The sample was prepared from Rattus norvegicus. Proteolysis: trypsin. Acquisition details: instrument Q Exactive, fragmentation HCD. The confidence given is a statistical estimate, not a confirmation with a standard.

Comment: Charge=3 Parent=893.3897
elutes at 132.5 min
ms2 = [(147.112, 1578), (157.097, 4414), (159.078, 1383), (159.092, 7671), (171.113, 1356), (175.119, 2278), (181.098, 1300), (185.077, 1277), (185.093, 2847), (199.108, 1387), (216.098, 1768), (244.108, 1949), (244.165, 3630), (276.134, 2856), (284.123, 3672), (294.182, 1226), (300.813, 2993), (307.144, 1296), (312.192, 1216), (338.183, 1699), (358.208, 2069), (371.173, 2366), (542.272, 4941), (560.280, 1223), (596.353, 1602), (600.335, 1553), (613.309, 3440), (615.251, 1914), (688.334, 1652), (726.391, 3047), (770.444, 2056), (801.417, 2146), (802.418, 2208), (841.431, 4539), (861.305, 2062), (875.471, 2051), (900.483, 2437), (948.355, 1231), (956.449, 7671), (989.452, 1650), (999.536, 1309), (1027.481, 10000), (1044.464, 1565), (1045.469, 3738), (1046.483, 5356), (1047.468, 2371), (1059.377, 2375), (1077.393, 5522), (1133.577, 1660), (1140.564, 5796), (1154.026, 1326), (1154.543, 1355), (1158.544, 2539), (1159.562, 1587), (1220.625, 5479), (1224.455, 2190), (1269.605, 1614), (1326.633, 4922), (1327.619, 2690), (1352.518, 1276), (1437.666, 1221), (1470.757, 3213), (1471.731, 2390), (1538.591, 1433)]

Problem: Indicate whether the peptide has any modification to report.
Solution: No, none.

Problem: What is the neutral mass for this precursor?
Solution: A neutral mass of 2677.147 Da follows from (m/z − 1.00728) × 3.

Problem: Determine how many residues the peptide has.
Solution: It has 23 residues.

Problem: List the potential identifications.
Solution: GHQYEMDSEFQGELADDLAGFYR
Estimated confidence: near certain, 99%
Close rivals: none

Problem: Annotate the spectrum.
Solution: y1+ = 175.119 | int(FQ) = 276.134 | y2+ = 338.183 | y4+ = 542.272 | y5+ = 613.309 | b5+ = 615.251 | y6+ = 726.391 | y7+ = 841.431 | b7+ = 861.305 | b8+ = 948.355 | y8+ = 956.449 | y9+ = 1027.481 | b9-H2O+ = 1059.377 | b9+ = 1077.393 | y10+ = 1140.564 | b10+ = 1224.455 | y11+ = 1269.605 | y12+ = 1326.633 | b11+ = 1352.518 | y13-NH3+ = 1437.666 | b13+ = 1538.591
Probably co-isolated: SPWSM[Oxidation]DENLMHISYEAGILENPK (3+), giving y1+ = 147.112 | b2+ = 185.093 | y2+ = 244.165 | y3+ = 358.208 | b3+ = 371.173 | y5+ = 600.335 | y7+ = 770.444 | y10+ = 1133.577 | y13+ = 1470.757